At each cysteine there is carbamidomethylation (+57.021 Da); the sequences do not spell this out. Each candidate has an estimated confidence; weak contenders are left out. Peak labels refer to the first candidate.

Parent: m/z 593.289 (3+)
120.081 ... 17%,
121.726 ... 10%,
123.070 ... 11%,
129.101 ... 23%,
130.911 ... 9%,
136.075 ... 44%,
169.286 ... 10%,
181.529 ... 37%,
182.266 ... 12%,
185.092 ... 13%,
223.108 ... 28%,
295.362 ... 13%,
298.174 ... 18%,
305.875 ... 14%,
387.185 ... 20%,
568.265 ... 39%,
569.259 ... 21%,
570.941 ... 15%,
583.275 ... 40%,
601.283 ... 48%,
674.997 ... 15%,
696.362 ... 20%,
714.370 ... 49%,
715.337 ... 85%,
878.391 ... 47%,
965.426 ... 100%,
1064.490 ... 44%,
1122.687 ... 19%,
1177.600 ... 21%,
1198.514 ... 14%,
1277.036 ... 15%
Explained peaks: {"120.08": "imm F", "129.10": "y1-H2O", "136.08": "imm Y", "185.09": "int. PS", "387.19": "y3-H2O", "568.27": "y4", "583.28": "b6-H2O", "601.28": "b6", "696.36": "b7-H2O", "714.37": "b7", "715.34": "y5", "878.39": "y6", "965.43": "y7", "1064.49": "y8", "1177.60": "y9"}
Best candidate: TSDPSILVSYFYEEK [90%]
Modifications: none
Theoretical neutral mass: 1776.8458 Da
Share of listed intensity explained: 70%
Bond coverage: 6 of 14
Order taken from the database: T1-I6, Y12-K15

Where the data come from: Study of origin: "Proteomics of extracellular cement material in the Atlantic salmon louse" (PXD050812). The biological source of the sample is Lepeophtheirus salmonis. Sample details: material: cement (egg string material); time: adult female; extract: SDS-PAGE gel band at 100 kDa. Proteolytic enzyme: trypsin. Precursors were fragmented using HCD; instrument: Orbitrap Eclipse.